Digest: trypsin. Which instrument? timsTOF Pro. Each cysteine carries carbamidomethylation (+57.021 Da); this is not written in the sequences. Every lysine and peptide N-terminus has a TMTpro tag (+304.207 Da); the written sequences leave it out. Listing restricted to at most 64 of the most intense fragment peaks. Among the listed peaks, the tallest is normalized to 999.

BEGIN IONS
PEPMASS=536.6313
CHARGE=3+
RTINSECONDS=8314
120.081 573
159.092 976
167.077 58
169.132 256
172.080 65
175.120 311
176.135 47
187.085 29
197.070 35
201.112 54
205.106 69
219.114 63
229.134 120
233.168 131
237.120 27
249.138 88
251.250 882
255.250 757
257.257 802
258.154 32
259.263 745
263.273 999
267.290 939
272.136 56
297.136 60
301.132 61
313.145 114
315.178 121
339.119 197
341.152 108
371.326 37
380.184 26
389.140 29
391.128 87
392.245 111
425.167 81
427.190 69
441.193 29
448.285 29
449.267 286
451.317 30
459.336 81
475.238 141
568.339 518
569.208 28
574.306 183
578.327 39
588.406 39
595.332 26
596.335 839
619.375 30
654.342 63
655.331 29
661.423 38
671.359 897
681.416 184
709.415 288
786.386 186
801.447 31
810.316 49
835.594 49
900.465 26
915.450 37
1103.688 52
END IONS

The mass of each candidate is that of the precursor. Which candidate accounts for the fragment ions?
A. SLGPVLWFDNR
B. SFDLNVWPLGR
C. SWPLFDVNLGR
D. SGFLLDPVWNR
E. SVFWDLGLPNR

SGFLLDPVWNR, option D. Series b and y, matched ions: 2 for A, 3 for B, 3 for C, 9 for D and 2 for E.

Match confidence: almost certain, 99%
Peak labels: 159.092 immonium W, 671.359 y5, 596.335 b3, 120.081 immonium F, 568.339 a3, 175.120 y1, 709.415 b4, 449.267 b2, 786.386 y6, 574.306 y4, 475.238 y3, 392.245 b1, 654.342 y5-NH3, 272.136 y2-NH3, 578.327 b3-H2O